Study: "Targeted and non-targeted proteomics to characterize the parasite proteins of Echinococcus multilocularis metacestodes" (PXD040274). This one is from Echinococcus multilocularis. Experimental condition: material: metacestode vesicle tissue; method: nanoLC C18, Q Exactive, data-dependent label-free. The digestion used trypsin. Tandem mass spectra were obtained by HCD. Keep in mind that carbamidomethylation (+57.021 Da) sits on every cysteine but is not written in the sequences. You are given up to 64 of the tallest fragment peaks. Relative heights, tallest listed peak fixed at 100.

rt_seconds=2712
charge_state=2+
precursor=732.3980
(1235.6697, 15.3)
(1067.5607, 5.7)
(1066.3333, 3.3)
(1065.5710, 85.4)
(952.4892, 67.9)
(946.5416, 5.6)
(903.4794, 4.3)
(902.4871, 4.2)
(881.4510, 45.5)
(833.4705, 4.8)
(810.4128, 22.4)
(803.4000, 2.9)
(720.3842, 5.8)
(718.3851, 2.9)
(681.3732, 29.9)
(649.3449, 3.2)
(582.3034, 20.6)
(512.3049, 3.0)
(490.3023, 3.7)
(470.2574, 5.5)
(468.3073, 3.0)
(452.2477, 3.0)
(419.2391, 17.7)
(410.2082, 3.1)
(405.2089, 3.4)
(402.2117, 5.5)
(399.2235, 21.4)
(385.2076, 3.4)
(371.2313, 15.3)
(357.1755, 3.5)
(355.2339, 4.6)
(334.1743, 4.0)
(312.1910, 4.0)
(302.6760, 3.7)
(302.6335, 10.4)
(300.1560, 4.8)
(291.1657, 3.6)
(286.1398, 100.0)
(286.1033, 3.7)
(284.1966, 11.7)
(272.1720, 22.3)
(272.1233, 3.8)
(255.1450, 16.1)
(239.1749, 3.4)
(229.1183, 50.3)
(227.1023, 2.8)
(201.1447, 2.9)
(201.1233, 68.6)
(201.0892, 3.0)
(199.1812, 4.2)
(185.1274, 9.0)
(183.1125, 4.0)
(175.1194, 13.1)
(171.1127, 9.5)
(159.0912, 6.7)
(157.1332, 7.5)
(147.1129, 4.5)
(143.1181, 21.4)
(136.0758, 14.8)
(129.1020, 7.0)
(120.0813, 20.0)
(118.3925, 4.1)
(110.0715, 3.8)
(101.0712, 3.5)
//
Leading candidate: DIGILAAEVYFPR
Chance of being right: 99%
Other candidates: none
Calculated mass: 1462.7820 Da | Mass error: -0.4 ppm | Intensity explained: 84% | Cleavages seen: 11 of 12 | Protein: Hydroxymethylglutaryl-CoA synthase (EmuJ_000283100, A0A068XUR4) | Position in protein: 4-16 | Measured neutral mass: 1462.781 Da | Order not fixed by the main ion series: D1-I2
Fragment annotation: imm(F) at 120.0813; imm(Y) at 136.0758; int(IG-CO) at 143.1181; int(LA-CO) at 157.1332; int(IG) at 171.1127; y1+ at 175.1194; int(LA) at 185.1274; a2+ at 201.1233; b2+ at 229.1183; y2-NH3+ at 255.1450; int(AAE) at 272.1233; y2+ at 272.1720; int(IGI) at 284.1966; b3+ at 286.1398; int(AEV) at 300.1560; int(GILA) at 355.2339; a4+ at 371.2313; int(LAAE) at 385.2076; b4+ at 399.2235; y3-NH3+ at 402.2117; int(VYF) at 410.2082; y3+ at 419.2391; b5+ at 512.3049; y4+ at 582.3034; y5+ at 681.3732; y6+ at 810.4128; y7+ at 881.4510; y8+ at 952.4892; y9+ at 1065.5710; y11+ at 1235.6697